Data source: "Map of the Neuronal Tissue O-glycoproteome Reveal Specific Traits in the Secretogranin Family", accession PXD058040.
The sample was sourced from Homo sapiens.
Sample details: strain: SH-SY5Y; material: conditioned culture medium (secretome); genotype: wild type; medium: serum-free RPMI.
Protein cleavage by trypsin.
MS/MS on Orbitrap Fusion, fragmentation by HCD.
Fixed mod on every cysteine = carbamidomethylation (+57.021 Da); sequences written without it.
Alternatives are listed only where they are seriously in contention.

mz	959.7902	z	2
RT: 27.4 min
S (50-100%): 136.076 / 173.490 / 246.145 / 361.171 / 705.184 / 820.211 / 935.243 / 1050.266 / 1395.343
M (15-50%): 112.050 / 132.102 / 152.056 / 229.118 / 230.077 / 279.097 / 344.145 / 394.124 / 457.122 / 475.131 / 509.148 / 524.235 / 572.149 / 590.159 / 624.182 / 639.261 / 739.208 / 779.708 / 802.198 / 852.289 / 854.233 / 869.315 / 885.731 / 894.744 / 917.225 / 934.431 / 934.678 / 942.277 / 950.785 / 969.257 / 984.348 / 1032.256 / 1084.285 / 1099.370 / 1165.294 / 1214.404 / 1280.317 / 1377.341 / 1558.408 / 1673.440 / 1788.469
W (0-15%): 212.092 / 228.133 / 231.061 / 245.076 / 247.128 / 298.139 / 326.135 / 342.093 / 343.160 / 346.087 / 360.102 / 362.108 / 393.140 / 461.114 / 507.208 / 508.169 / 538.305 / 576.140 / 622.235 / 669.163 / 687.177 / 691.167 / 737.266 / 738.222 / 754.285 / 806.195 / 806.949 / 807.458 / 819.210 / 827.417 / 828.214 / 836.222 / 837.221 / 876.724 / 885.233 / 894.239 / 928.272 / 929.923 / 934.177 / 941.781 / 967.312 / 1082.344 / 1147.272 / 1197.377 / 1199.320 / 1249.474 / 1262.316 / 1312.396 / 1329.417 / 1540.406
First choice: EDDDDDDDDDDDYDNL
Posterior probability: 99%
Also possible: nothing close
Mods: none
Formula: C72H95N17O45
Calculated mass: 1917.5668 Da
Bonds covered: 14 of 15
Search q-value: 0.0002
From protein: Transcription initiation factor TFIID subunit 9 (TAF9, Q16594)
Location: 249-264
Species: Homo sapiens
Order not shown by the fragments: E1-D2
Fragment assignments: y1 = 132.102, y2 = 246.145, y3 = 361.171, y4 = 524.235, y5 = 639.261, y6 = 754.285, y7 = 869.315, y8 = 984.348, y9 = 1099.370, y10 = 1214.404, y11 = 1329.417, b2 = 245.076, b3 = 360.102, b4 = 475.131, b5 = 590.159, b6 = 705.184, b7 = 820.211, b8 = 935.243, b9 = 1050.266, b10 = 1165.294, b11 = 1280.317, b12 = 1395.343, b13 = 1558.408, b14 = 1673.440, y2-H2O = 228.133, y2-NH3 = 229.118, y3-H2O = 343.160, y3-NH3 = 344.145, y4-NH3 = 507.208, y5-NH3 = 622.235, y6-NH3 = 737.266, y7-NH3 = 852.289, y8-NH3 = 967.312, y9-NH3 = 1082.344, y10-NH3 = 1197.377, y11-NH3 = 1312.396, b3-H2O = 342.093, b4-H2O = 457.122, b5-H2O = 572.149, b6-H2O = 687.177, b7-H2O = 802.198, b8-H2O = 917.225, b9-H2O = 1032.256, b10-H2O = 1147.272, b11-H2O = 1262.316, b12-H2O = 1377.341, b13-H2O = 1540.406, precursor-H2O++ = 950.785, internal-DN = 230.077, internal-DD = 231.061, internal-DY = 279.097, internal-DDD = 346.087, internal-YDN = 393.140, internal-DDY = 394.124, internal-DDDD = 461.114, internal-DYDN = 508.169, internal-DDDY = 509.148, imm. Y = 136.076